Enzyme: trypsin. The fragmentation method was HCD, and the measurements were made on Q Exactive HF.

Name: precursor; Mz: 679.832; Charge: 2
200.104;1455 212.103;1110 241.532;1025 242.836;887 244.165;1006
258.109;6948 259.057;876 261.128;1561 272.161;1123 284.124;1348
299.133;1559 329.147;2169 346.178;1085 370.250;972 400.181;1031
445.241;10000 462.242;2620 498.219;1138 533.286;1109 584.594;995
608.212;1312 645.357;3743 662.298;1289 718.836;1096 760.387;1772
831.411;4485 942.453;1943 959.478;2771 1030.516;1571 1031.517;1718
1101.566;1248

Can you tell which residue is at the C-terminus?
Residue: lysine (K).

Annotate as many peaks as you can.
y4 445.241
y5 645.357
y6 760.387
y7 831.411
y8 959.478
y9 1030.516
y10 1101.566
b3 258.109
b4 329.147
b5 400.181
y8-NH3 942.453
internal-AQ 200.104
internal-PN 212.103
internal-PNS 299.133
y9 isotope 1031.517

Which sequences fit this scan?
1. GEAAAQADK[+72.0211]PNSK, strong

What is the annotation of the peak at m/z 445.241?
At m/z 445.241: y4, corresponding to the last 4 residues (PNSK), charge 1+.

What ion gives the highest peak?
m/z 445.241 is labelled y4, which refers to the last 4 residues (PNSK), charge 1+.

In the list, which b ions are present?
b3, b4 and b5.